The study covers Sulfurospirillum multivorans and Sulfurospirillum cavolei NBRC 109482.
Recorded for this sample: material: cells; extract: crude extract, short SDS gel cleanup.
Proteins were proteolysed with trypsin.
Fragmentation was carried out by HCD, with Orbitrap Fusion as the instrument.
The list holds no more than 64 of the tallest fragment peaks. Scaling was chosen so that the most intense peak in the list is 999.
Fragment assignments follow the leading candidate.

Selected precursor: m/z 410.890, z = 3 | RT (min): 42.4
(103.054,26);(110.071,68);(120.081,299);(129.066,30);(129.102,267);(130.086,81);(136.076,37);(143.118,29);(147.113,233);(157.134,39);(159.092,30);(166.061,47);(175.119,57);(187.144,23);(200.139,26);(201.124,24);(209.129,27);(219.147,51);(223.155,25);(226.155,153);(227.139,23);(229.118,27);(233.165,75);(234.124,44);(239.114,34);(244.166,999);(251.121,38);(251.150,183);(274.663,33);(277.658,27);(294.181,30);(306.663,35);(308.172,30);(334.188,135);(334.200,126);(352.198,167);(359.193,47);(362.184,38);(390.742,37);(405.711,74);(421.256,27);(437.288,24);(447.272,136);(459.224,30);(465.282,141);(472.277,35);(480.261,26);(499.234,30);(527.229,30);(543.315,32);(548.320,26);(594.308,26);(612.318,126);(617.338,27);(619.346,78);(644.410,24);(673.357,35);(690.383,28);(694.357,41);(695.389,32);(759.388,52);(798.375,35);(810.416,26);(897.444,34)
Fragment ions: {"147.113": "y1", "244.166": "y2", "359.193": "y3", "472.277": "y4", "619.346": "y5", "251.150": "b2", "352.198": "b3", "465.282": "b4", "612.318": "b5", "306.663": "b5++", "759.388": "b6", "129.102": "y1-H2O", "130.086": "y1-NH3", "226.155": "y2-H2O", "227.139": "y2-NH3", "334.188": "b3-H2O", "447.272": "b4-H2O", "548.320": "b5-CH4SO", "594.308": "b5-H2O", "695.389": "b6-CH4SO", "223.155": "a2", "437.288": "a4", "201.124": "int(ID-CO)", "229.118": "int(ID)", "239.114": "int(HT)", "499.234": "int(HTIM[+15.9949])", "110.071": "imm(H)", "120.081": "imm(F)"}
Top candidate: IHTIM[+15.9949]FIDPK (prob. 0.99)
PTMs: oxidation on M5
Monoisotopic mass: 1229.6478 Da
From protein: histidine kinase (SMUL_0766, A0AA86AJT9)
Protein positions: 1026-1035
Measured neutral mass: 1229.648 Da
Order not fixed by the main ion series: I1-H2